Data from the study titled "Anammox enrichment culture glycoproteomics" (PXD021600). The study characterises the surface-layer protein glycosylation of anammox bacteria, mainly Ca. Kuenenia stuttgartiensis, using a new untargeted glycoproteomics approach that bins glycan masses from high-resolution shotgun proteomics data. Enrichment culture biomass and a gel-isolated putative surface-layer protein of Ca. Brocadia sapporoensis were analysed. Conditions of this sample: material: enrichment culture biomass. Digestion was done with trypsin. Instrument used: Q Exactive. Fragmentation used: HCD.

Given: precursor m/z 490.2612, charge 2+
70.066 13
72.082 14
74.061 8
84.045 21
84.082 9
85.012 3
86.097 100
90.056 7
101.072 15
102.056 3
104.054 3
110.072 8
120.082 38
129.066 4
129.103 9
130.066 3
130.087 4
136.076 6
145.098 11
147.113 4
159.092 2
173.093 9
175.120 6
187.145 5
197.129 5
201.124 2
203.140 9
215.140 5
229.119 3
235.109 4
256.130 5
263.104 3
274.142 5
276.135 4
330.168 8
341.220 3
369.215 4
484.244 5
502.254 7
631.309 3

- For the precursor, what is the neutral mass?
  M = (m/z − 1.00728) × 2 = 978.508 Da.

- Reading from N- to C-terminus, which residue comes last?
  A (alanine).

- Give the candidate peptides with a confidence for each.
  TATIDFQLA, very high, 99%

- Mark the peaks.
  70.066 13 n/a
72.082 14 n/a
74.061 8 a1
84.045 21 Q-NH3 immonium
84.082 9 n/a
85.012 3 n/a
86.097 100 L/I immonium
90.056 7 y1
101.072 15 Q immonium
102.056 3 n/a
104.054 3 n/a
110.072 8 n/a
120.082 38 F immonium
129.066 4 n/a
129.103 9 n/a
130.066 3 n/a
130.087 4 n/a
136.076 6 n/a
145.098 11 a2
147.113 4 n/a
159.092 2 n/a
173.093 9 b2
175.120 6 n/a
187.145 5 TI-CO internal
197.129 5 TI-H2O internal
201.124 2 ID-CO internal
203.140 9 y2
215.140 5 TI internal
229.119 3 ID internal
235.109 4 DF-CO internal
256.130 5 b3-H2O
263.104 3 DF internal
274.142 5 b3
276.135 4 FQ internal
330.168 8 TID internal
341.220 3 n/a
369.215 4 b4-H2O
484.244 5 b5-H2O
502.254 7 b5
631.309 3 b6-H2O